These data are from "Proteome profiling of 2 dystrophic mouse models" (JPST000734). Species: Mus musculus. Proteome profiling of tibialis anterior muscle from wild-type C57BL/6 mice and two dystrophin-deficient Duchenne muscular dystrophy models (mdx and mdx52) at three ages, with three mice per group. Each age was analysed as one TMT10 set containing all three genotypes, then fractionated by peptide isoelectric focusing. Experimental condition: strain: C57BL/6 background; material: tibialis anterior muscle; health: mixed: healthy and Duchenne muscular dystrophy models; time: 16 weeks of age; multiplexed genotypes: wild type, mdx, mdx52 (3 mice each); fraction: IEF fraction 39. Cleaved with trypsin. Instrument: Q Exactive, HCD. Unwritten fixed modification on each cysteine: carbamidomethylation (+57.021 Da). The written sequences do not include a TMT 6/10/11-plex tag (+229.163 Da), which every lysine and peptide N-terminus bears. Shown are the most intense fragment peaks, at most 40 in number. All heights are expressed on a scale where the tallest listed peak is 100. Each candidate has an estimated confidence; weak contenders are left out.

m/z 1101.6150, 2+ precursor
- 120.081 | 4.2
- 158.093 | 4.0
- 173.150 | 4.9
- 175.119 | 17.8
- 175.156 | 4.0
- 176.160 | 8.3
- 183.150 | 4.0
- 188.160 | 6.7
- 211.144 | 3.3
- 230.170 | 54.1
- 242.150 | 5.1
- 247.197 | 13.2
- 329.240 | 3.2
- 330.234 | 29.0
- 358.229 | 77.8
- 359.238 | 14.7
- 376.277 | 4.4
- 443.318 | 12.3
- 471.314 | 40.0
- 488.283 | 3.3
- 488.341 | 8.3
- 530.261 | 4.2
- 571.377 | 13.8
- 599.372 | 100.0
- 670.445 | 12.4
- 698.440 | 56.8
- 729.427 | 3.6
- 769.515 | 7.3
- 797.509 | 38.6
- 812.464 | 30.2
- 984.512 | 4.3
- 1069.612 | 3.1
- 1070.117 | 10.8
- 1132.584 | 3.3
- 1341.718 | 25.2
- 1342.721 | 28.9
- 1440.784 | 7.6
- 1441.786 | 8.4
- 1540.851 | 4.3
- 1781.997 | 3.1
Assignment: QLQVVPLFGDM[Oxidation]QIELAR, 99%
PTMs: oxidation on M11
Molecular formula: C96[13C]4H165N24[15N]O28S
Precursor error: +3.3 ppm
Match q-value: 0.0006
Precursor neutral mass: 2201.215 Da
Peak annotations:
120.081: Imm-F
158.093: y(1)-NH3+
175.119: y(1)+
183.150: int(PL-CO)
211.144: int(PL)
230.170: intact tag
242.150: int(LQ)
330.234: a(1)+
358.229: b(1)+
359.238: y(3)+
443.318: a(2)+
471.314: b(2)+
488.283: y(4)+
530.261: int(PLFGD)
571.377: a(3)+
599.372: b(3)+
670.445: a(4)+
698.440: b(4)+
729.427: y(6)+
769.515: a(5)+
797.509: b(5)+
812.464: y(7)-CH4SO+
984.512: y(9)-CH4SO+
1069.612: prec-CH4SO++
1341.718: y(12)-CH4SO+
1342.721: y(12)-CH4SO+ iso1
1440.784: y(13)-CH4SO+
1441.786: y(13)-CH4SO+ iso1